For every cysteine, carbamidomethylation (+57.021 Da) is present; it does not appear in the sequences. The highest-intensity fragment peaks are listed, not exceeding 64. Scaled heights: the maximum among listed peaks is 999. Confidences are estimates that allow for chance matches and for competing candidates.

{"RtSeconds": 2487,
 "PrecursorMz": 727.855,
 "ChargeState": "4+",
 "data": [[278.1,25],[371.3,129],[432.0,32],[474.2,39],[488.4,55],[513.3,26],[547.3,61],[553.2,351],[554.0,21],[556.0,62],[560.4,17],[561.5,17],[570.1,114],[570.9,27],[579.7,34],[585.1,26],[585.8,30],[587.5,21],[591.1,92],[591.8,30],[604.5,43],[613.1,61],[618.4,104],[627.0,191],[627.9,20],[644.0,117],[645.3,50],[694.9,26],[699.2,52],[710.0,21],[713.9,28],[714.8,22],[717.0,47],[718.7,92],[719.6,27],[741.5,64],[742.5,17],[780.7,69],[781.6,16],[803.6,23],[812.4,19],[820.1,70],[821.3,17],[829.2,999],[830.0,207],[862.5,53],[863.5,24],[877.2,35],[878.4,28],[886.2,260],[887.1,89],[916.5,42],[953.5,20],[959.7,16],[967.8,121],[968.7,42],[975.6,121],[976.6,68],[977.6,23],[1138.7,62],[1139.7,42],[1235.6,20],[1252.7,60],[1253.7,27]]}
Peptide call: VARFICDIYNPDGTPFEGDPRNNLK
Confidence: fairly confident, 90%
Mods: only the fixed ones; Chemical formula: C128H194N36O40S; Monoisotopic mass: 2907.3974 Da; Explained intensity: 63%
Explained peaks: 371.3 y_6 2+, 553.2 y_15 3+, 570.1 b_9 2+, 587.5 b_5, 591.1 y_16 3+, 627.0 b_10 2+, 644.0 y_11 2+, 741.5 y_6, 742.5 y_6 isotope, 780.7 y_14 2+, 829.2 y_15 2+, 862.5 b_7, 863.5 b_7 isotope, 886.2 y_16 2+, 967.8 y_17 2+, 975.6 b_8, 976.6 b_8 isotope, 1138.7 b_9, 1139.7 b_9 isotope, 1252.7 b_10, 1253.7 b_10 isotope

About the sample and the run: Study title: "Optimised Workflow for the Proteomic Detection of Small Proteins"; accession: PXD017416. Taxonomy: Bacillus subtilis subsp. subtilis str. 168. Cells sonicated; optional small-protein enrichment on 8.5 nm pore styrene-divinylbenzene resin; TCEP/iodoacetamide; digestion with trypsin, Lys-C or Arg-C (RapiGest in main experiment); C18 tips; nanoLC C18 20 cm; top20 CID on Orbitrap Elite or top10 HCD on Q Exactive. Experimental condition: strain: 168 trp+; material: cells (intracellular proteins); extract: Lys-C digest; method: LTQ Orbitrap Elite, CID. Peptides were generated by digestion with trypsin. The spectra were recorded with CID fragmentation. MS2 resolution: low (0.5 m/z tolerance).